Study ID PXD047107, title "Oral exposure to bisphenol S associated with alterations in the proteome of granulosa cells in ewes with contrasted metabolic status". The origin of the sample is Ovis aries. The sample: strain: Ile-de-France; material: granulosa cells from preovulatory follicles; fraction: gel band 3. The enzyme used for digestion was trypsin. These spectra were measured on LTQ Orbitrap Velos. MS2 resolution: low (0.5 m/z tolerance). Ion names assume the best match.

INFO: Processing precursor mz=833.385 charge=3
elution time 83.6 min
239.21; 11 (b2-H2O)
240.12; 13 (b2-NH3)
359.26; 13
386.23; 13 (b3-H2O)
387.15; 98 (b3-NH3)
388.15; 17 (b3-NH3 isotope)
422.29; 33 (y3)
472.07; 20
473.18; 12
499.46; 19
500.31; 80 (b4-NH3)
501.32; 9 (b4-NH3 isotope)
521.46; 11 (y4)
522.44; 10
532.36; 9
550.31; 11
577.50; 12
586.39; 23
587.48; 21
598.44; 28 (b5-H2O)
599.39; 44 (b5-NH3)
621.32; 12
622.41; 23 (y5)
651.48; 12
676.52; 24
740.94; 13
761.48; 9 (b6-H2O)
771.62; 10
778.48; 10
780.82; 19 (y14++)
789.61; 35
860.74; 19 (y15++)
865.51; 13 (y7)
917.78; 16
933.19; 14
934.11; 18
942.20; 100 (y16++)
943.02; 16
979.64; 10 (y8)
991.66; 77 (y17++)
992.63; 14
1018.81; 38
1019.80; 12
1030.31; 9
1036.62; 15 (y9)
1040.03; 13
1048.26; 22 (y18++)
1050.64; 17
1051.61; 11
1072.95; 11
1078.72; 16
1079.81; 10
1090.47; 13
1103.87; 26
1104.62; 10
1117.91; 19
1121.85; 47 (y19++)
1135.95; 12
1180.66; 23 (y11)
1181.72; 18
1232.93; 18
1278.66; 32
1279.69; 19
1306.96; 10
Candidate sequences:
1) QQFLVYC[Carbamidomethyl]EIDGSGNGWTVFQK + a sodium ion in place of a proton (+21.982 Da) (site open) (prob. 90%)
Observed mass: 2497.133 Da